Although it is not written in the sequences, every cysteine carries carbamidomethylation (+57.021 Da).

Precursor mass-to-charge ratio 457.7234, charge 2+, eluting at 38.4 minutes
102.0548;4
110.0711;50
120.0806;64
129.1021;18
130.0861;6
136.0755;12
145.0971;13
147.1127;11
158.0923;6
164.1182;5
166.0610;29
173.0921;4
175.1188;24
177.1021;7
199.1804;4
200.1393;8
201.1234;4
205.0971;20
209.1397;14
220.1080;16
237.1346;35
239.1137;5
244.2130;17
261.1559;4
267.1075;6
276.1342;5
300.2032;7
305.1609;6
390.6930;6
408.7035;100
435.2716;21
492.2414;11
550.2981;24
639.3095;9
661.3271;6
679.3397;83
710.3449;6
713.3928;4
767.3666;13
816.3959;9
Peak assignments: y_1 147.11, y_2 261.16, y_5 492.24, y_6 639.31, y_7 710.34, y_8 767.37, b_2 205.10, b_3 276.13, y_1-H2O 129.10, y_1-NH3 130.09, a_2 177.10, immonium F 120.08
Suggested sequence: FGAFGSSNK (0.99)
Formula: C41H59N11O13; Theoretical neutral mass: 913.4294 Da; Bond coverage: 6 of 8; From protein: RNA-binding protein, putative (EHI_151990, C4LSN8); Organism: Entamoeba histolytica

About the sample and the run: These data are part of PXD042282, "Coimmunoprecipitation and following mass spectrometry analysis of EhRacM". The sample material stems from Entamoeba histolytica HM-1:IMSS. Experimental condition: strain: HM-1:IMSS; material: trophozoites; genotype: empty vector (pEhEx-HA mock); treatment: DSP crosslinking; medium: BIS medium; extract: anti-HA co-immunoprecipitation eluate. enzyme=trypsin. Spectrometer: Orbitrap Fusion Lumos.